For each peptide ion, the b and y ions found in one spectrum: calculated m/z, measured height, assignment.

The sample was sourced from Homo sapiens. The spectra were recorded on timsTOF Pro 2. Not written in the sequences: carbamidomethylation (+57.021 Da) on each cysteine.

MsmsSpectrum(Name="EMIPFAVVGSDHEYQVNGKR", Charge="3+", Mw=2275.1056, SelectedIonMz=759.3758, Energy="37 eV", peak_list=[
    (1389.651,0.18,"y12"),
    (1245.597,0.31,"y10"),
    (1130.570,0.74,"y9"),
    (1008.518,0.66,"y18^2"),
    (993.511,0.40,"y8"),
    (951.977,0.72,"y17^2"),
    (944.491,0.53,"b9"),
    (903.450,0.87,"y16^2"),
    (829.916,0.66,"y15^2"),
    (744.863,0.47,"y13^2"),
    (701.405,0.58,"y6"),
    (695.329,1.00,"y12^2"),
    (565.789,0.94,"y9^2"),
    (374.174,0.73,"b3"),
    (261.090,0.59,"b2")
])

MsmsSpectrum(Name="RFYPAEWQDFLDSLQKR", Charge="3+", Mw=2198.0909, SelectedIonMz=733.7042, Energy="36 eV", peak_list=[
    (1435.733,0.39,"y11"),
    (1340.606,0.18,"b10"),
    (1249.654,0.15,"y10"),
    (1193.537,0.51,"b9"),
    (1121.595,0.46,"y9"),
    (1078.510,0.37,"b8"),
    (1006.568,0.45,"y8"),
    (950.452,0.65,"b7"),
    (948.468,0.70,"y15^2"),
    (859.500,0.46,"y7"),
    (818.410,0.53,"y13^2"),
    (764.373,0.86,"b6"),
    (746.416,0.94,"y6"),
    (727.349,0.58,"b11^2"),
    (718.370,0.43,"y11^2"),
    (670.807,0.76,"b10^2"),
    (635.330,0.47,"b5"),
    (631.389,0.64,"y5"),
    (625.330,0.61,"y10^2"),
    (597.272,0.78,"b9^2"),
    (561.301,0.80,"y9^2"),
    (544.357,0.75,"y4"),
    (503.788,0.75,"y8^2"),
    (475.730,0.74,"b7^2"),
    (467.240,0.56,"b3"),
    (430.253,1.00,"y7^2"),
    (373.711,0.59,"y6^2"),
    (303.214,0.45,"y2")
])

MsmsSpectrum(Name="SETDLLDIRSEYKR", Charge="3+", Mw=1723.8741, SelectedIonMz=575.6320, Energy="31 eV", peak_list=[
    (1066.564,0.06,"y8"),
    (1043.537,0.20,"b9"),
    (819.428,0.29,"y13^2"),
    (754.907,1.00,"y12^2"),
    (704.383,0.44,"y11^2"),
    (682.352,0.29,"y5"),
    (659.325,0.28,"b6"),
    (646.870,0.24,"y10^2"),
    (590.328,0.56,"y9^2"),
    (546.241,0.21,"b5"),
    (533.786,0.16,"y8^2"),
    (476.272,0.64,"y7^2"),
    (466.277,0.23,"y3"),
    (433.157,0.38,"b4"),
    (419.730,0.20,"y6^2"),
    (217.082,0.20,"b2")
])

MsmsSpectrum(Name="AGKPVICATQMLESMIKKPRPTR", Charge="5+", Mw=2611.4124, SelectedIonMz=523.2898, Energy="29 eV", peak_list=[
    (1455.846,0.07,"y12"),
    (1342.762,0.14,"y11"),
    (1213.720,0.15,"y10"),
    (1080.576,0.13,"y18^2"),
    (1026.540,0.13,"b10"),
    (1024.034,0.08,"y17^2"),
    (944.019,0.10,"y16^2"),
    (908.500,0.19,"y15^2"),
    (898.482,0.15,"b9"),
    (882.563,0.15,"y7"),
    (857.976,0.23,"y14^2"),
    (797.434,0.15,"b8"),
    (793.947,0.43,"y13^2"),
    (754.468,0.16,"y6"),
    (728.427,1.00,"y12^2"),
    (726.397,0.28,"b7"),
    (700.357,0.07,"b13^2"),
    (671.885,0.95,"y11^2"),
    (626.373,0.14,"y5"),
    (607.364,0.52,"y10^2"),
    (566.366,0.73,"b6"),
    (563.848,0.20,"y9^2"),
    (513.774,0.15,"b10^2"),
    (498.327,0.42,"y8^2"),
    (453.282,0.65,"b5"),
    (449.744,0.21,"b9^2"),
    (441.785,0.20,"y7^2"),
    (399.221,0.16,"b8^2"),
    (377.738,0.19,"y6^2"),
    (373.219,0.13,"y3"),
    (354.214,0.10,"b4"),
    (313.690,0.15,"y5^2")
])

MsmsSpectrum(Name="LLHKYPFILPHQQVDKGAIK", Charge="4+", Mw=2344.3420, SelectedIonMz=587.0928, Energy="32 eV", peak_list=[
    (1220.675,0.14,"y11"),
    (1043.583,0.40,"b18^2"),
    (1012.598,0.30,"b8"),
    (986.563,0.62,"y9"),
    (899.514,0.37,"b7"),
    (858.504,0.12,"y8"),
    (845.986,0.35,"y15^2"),
    (797.459,0.50,"y14^2"),
    (752.445,0.40,"b6"),
    (730.446,0.47,"y7"),
    (723.925,0.21,"y13^2"),
    (680.400,0.60,"b11^2"),
    (667.383,0.43,"y12^2"),
    (655.393,0.37,"b5"),
    (631.377,0.81,"y6"),
    (610.841,1.00,"y11^2"),
    (563.345,0.50,"b9^2"),
    (562.315,0.66,"y10^2"),
    (516.350,0.42,"y5"),
    (506.803,0.84,"b8^2"),
    (493.785,0.84,"y9^2"),
    (492.329,0.23,"b4"),
    (450.261,0.45,"b7^2"),
    (388.255,0.45,"y4"),
    (376.726,0.47,"b6^2"),
    (364.234,0.32,"b3")
])

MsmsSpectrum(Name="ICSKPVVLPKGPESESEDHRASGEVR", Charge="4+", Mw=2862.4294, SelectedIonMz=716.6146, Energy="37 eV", peak_list=[
    (1188.101,0.41,"y22^2"),
    (983.964,0.37,"y18^2"),
    (976.985,0.55,"b18^2"),
    (897.523,0.32,"b8"),
    (871.390,1.00,"y16^2"),
    (842.880,0.48,"y15^2"),
    (794.353,0.59,"y14^2"),
    (784.439,0.56,"b7"),
    (621.795,0.05,"y11^2"),
    (590.350,0.23,"b11^2"),
    (586.302,0.32,"b5"),
    (513.757,0.66,"y9^2"),
    (497.791,0.69,"b9^2"),
    (489.249,0.34,"b4"),
    (456.244,0.48,"y8^2"),
    (361.154,0.84,"b3"),
    (274.187,0.68,"y2")
])

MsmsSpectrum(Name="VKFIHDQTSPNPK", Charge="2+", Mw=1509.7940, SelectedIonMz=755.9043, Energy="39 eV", peak_list=[
    (1283.638,0.72,"y11"),
    (1267.643,0.61,"b11"),
    (1136.569,0.44,"y10"),
    (1056.547,0.32,"b9"),
    (1023.485,0.88,"y9"),
    (969.515,0.60,"b8"),
    (886.427,0.60,"y8"),
    (771.400,0.62,"y7"),
    (740.409,0.46,"b6"),
    (643.341,0.77,"y6"),
    (625.382,0.70,"b5"),
    (488.323,0.90,"b4"),
    (375.239,1.00,"b3"),
    (244.166,0.76,"y2")
])

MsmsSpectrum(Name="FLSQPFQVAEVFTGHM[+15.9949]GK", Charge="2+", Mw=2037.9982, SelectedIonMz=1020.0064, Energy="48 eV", peak_list=[
    (1563.762,0.73,"y14"),
    (1319.641,0.27,"y12"),
    (1246.647,0.11,"b11"),
    (1092.514,1.00,"y10"),
    (1021.477,0.64,"y9"),
    (1018.536,0.58,"b9"),
    (947.499,0.58,"b8"),
    (892.435,0.55,"y8"),
    (848.430,0.25,"b7"),
    (793.366,0.75,"y7"),
    (646.298,0.64,"y6"),
    (476.250,0.68,"b4"),
    (261.160,0.58,"b2")
])